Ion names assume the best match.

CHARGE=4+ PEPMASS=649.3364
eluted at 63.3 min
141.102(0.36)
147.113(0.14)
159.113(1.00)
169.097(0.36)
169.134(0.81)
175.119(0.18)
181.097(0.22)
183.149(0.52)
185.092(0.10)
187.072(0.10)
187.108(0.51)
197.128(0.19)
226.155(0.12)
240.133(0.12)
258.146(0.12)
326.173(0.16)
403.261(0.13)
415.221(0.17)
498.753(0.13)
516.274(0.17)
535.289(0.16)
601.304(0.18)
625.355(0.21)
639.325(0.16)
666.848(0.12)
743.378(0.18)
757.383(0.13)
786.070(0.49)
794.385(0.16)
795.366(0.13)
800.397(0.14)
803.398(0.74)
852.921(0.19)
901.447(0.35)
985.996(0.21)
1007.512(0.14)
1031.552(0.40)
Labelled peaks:
y1+: 147.11
y3+: 403.26
y10+: 1031.55
y10++: 516.27
y13++: 666.85
y16++: 803.40
y17++: 852.92
y18++: 901.45
y18+++: 601.30
b2+: 187.11
b4+: 415.22
b6+: 625.36
y2-NH3+: 258.15
y16-H2O++: 794.39
b2-H2O+: 169.10
a2+: 159.11
internal PV-CO: 169.13
internal GE: 187.07
internal PV: 197.13
internal PK: 226.16
internal IDP: 326.17
Ranking:
1. SVIDPIPAPVGESSVDGGPKSSDKQK (0.90)
Modified residues: none
Chemical formula: C111H184N30O41
Backbone bonds with an ion: 10 of 25
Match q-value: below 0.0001

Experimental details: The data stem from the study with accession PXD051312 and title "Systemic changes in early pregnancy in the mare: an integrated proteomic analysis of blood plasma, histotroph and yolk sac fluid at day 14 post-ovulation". The biological material was derived from Equus caballus. Peptides were generated by digestion with trypsin. These are HCD spectra.